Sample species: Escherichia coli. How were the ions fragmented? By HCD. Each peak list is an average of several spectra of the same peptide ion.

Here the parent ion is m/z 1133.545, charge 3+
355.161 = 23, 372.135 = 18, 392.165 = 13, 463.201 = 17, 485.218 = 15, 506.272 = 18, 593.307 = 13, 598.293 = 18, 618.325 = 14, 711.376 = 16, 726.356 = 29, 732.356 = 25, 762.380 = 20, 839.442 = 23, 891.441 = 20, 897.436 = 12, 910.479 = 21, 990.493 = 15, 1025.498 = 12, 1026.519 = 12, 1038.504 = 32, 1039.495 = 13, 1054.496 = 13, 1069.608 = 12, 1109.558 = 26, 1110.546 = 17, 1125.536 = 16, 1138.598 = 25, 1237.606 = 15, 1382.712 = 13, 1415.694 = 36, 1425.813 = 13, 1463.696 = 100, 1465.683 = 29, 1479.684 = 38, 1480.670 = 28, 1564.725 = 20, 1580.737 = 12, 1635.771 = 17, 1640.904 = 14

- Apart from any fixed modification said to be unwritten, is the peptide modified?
  Yes. What should be reported: carbamidomethylation on the N-terminus, carbamidomethylation on C4 and oxidation on M13.

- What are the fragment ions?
  - 506.272: y4
- 762.380: y7 +NAA
- 891.441: y8 +E
- 1038.504: y9 +F
- 1109.558: y10 +A
- 1237.606: y11 +Q
- 1463.696: y13 +PE
- 732.356: y13(2+)
- 1564.725: y14 +T
- 1635.771: y15 +A
- 726.356: b6
- 839.442: b7 +L
- 910.479: b8 +A
- 1025.498: b9 +D
- 1138.598: b10 +L
- 1382.712: b12 +PF
- 355.161: internal-PEQ
- 372.135: internal-PNC[Carbamidomethyl]
- 392.165: internal-PFM[Oxidation]
- 463.201: internal-PFM[Oxidation]A
- 485.218: internal-PNC[Carbamidomethyl]L
- 598.293: internal-PNC[Carbamidomethyl]LL
- 711.376: internal-PNC[Carbamidomethyl]LLL
- 1039.495: y9 isotope
- 1110.546: y10 isotope

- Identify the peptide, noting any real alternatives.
  [Carbamidomethyl]-APNC[Carbamidomethyl]LLLADLPFM[Oxidation]AYATPEQAFENAATVMR
How sure: 98%
Also possible: -

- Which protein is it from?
  3-methyl-2-oxobutanoate hydroxymethyltransferase (panB, P31057), residues 76 to 105.

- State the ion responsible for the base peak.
  m/z 1463.696 is assigned as y13, that is, the last 13 residues (PEQAFENAATVMR), charge 1+.

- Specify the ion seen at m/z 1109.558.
  Peak at m/z 1109.558, assigned y10: the last 10 residues (AFENAATVMR), charge 1+.